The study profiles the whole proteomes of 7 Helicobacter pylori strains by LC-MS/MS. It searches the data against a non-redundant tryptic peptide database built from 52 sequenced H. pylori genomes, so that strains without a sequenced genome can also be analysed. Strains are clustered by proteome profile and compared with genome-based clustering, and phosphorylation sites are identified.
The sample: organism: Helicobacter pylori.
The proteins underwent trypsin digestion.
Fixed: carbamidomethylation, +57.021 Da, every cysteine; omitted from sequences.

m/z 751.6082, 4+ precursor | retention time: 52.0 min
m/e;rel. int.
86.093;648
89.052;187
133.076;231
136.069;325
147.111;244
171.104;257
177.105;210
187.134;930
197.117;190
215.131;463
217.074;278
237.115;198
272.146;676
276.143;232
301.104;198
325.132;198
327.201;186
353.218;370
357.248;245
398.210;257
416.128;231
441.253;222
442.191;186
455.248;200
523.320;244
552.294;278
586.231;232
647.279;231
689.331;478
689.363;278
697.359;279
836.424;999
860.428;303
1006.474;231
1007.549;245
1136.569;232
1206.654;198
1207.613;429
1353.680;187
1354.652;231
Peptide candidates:
  TIGLVGLGDQDTYSETFAEGIFHIYEK	tentative, 60%
Precursor neutral mass: 3002.404 Da
Fragment annotation: 147.111: y1; 523.320: b6-18; 552.294: y4; 689.363: y5; 836.424: y6; 1353.680: y11